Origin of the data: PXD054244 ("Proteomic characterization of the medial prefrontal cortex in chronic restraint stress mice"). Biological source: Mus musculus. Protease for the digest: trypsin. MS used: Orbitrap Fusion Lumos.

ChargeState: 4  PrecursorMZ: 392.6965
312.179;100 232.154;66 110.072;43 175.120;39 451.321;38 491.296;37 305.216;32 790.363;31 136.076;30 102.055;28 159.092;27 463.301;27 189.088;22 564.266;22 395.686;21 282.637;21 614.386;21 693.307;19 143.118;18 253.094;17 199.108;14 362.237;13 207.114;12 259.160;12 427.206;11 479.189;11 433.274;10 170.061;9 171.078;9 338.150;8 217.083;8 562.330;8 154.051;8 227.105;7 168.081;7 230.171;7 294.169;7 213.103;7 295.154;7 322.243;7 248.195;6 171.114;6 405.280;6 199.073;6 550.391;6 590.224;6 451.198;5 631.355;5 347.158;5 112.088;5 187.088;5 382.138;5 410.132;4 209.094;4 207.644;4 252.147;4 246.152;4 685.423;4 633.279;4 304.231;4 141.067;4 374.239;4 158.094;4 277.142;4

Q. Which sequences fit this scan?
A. (+304.21)-WASEPEHDHR (0.99)

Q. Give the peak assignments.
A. 102.055 imm. E, 110.072 imm. H, 112.088 imm. R-NH3, 158.094 y1-NH3, 159.092 imm. W, 175.120 y1, 189.088 SE-CO internal, 199.073 SE-H2O internal, 199.108 EP-CO internal, 209.094 EP-H2O internal, 217.083 SE internal, 227.105 EP internal, 253.094 HD internal, 282.637 y4^2, 294.169 y2-H2O, 295.154 y2-NH3, 305.216 tag ion, 312.179 y2, 338.150 y5-H2O^2, 347.158 y5^2, 382.138 EHD internal, 395.686 y6^2, 427.206 y3, 451.198 y7-H2O^2, 463.301 a1, 479.189 PEHD internal, 491.296 b1, 562.330 b2, 564.266 y4, 631.355 b3-H2O, 693.307 y5, 790.363 y6